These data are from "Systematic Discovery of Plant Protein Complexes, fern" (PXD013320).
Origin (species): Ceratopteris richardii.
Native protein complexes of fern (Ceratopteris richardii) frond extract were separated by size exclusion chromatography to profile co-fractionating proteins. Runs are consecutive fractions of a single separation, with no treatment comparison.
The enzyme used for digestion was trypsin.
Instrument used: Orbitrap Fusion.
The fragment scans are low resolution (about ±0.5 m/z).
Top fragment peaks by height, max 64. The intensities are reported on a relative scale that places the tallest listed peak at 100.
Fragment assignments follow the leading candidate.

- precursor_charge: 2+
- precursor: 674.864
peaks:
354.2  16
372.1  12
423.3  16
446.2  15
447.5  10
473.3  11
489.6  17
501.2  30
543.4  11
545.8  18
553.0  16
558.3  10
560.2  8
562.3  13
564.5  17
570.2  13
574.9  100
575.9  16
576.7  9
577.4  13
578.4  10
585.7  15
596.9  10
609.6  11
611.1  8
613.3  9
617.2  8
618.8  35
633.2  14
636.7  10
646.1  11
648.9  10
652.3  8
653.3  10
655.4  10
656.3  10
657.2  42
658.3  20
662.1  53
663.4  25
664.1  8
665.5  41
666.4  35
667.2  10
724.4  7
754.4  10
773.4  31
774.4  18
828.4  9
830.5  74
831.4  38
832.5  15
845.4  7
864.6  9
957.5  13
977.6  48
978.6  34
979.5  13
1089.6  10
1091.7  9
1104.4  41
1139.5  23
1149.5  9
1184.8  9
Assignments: 446.2 y4; 577.4 y5; 773.4 y7; 830.5 y8; 977.6 y9; 372.1 b3; 1089.6 b10; 560.2 y5-17; 354.2 b3-18; 501.2 b4-18; 558.3 b5-18; 754.4 b7-18; 665.5 parent-18^2; 774.4 y7 M+1; 831.4 y8 M+1; 978.6 y9 M+1
First choice: EEIFGPVMSVLK, probability 0.99
Chemical formula: C62H101N13O18S
Backbone bonds with an ion: 6 of 11
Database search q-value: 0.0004
Protein's organism: Ceratopteris richardii